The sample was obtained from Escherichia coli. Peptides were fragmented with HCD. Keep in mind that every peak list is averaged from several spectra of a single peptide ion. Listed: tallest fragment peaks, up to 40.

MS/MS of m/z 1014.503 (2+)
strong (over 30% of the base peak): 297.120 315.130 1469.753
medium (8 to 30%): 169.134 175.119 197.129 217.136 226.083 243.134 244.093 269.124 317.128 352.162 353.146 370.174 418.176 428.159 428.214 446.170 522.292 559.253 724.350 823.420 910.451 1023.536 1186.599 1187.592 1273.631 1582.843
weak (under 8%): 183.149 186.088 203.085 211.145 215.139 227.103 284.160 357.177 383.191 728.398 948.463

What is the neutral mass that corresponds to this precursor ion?
2026.991 Da, i.e. (m/z − 1.00728) × 2.

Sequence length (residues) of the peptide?
Number of residues: 18.

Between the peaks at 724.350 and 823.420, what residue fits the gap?
The gap is 99.070, which matches valine (V), residue mass 99.068.

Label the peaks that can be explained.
{"1469.753": "y13", "315.130": "b3", "297.120": "b3-H2O", "446.170": "b4", "910.451": "y8", "724.350": "y6", "244.093": "b2", "1273.631": "y11", "1187.592": "y10 iso1", "169.134": "internal PV-CO", "428.159": "b4-H2O", "1023.536": "y9", "559.253": "b5", "226.083": "b2-H2O", "1582.843": "y14", "197.129": "internal PV", "522.292": "y4", "317.128": "internal NAM", "1186.599": "y10", "418.176": "a4", "823.420": "y7", "211.145": "internal LP", "203.085": "internal AM", "183.149": "internal LP-CO", "284.160": "internal PVS", "186.088": "internal NA"}

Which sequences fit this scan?
1) ENAMLPVSYLSVSDFVEK 0.99

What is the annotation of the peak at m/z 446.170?
mz=446.170; ion=b4; description=the first 4 residues (ENAM), charge 1+